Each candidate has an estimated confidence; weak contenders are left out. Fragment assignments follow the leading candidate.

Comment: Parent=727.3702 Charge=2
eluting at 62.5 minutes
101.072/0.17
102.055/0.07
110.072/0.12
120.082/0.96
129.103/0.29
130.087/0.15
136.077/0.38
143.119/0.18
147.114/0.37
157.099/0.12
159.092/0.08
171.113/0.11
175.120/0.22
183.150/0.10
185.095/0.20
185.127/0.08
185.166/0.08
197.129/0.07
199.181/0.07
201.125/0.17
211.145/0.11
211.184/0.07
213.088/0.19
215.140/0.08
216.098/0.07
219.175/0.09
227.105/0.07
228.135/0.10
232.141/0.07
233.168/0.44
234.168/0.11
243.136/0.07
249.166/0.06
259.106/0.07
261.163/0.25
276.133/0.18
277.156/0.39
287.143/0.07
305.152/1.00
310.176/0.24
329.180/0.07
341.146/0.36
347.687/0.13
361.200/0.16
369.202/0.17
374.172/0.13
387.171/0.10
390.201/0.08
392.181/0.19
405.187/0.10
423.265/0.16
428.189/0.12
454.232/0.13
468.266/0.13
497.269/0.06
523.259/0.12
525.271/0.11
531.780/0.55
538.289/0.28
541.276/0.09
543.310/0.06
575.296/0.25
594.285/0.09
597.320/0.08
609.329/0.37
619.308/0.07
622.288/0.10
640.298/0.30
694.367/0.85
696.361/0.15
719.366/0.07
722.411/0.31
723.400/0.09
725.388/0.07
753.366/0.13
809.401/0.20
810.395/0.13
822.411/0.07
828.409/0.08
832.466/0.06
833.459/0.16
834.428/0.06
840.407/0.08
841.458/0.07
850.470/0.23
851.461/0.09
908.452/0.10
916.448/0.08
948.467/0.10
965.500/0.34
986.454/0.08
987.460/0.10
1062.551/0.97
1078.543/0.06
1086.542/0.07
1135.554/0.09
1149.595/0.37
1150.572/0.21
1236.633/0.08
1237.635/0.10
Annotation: y1 +K = 147.114, y2 +Y = 310.176, y3 +L = 423.265, y4 +D = 538.289, y5 +A = 609.329, y6 +L = 722.411, y7 +Q = 850.470, y8 +D = 965.500, y9 +P = 1062.551, y9++ = 531.780, y10 +S = 1149.595, y10++ = 575.296, b2 +[+27.9949]-YI = 305.152, b3 +S = 392.181, b8 = 916.448, y1-H2O = 129.103, y1-NH3 = 130.087, y7-H2O = 832.466, y8-NH3 = 948.467, b2-H2O = 287.143, b3-H2O = 374.172, a2 = 277.156, int. PDQ = 341.146, int. PDQL = 454.232, int. PDQLA = 525.271, int. PDQLAD = 640.298, immonium Q = 101.072, immonium Y = 136.077
Call: [+27.9949]-YISPDQLADLYK
Confidence: likely
Other possibilities: none

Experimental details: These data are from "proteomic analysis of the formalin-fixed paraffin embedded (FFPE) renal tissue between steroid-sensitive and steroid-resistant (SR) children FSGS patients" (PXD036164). The sample originates from Homo sapiens. Experimental condition: material: kidney biopsy, formalin-fixed paraffin-embedded; clinical group: focal segmental glomerulosclerosis (children). Enzyme: trypsin. Tandem mass spectra were obtained on Q Exactive HF by means of HCD fragmentation.